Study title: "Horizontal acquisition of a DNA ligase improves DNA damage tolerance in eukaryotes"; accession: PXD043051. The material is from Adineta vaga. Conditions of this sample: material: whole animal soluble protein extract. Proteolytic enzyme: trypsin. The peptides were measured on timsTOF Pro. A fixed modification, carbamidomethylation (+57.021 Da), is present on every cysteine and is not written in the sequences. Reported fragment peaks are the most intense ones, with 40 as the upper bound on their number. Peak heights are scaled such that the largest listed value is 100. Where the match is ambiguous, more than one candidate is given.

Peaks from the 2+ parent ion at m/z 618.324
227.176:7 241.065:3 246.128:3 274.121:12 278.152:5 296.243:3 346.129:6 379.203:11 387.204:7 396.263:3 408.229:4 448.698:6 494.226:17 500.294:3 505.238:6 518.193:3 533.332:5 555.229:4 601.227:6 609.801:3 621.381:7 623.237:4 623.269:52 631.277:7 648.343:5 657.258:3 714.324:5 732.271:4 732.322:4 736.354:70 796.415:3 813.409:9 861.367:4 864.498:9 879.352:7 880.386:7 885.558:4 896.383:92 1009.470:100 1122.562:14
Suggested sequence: LLLCLEDTMK (0.99)
Modifications: only the fixed ones; Calculated monoisotopic mass: 1234.6301 Da; Explained intensity: 80%; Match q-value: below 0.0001; Residues the ladder does not order: M9-K10
Assignments: 1009.47 = y8, 896.38 = y7, 736.35 = y6, 623.27 = y5, 494.23 = y4, 1122.56 = y9, 274.12 = int(LC), 379.20 = y3, 387.20 = int(LLC), 879.35 = y7-17, 227.18 = b2, 505.24 = y8^2, 448.70 = y7^2, 278.15 = y2, 500.29 = b4, 609.80 = prec-17^2, 518.19 = int(CLED), 246.13 = int(LC-28)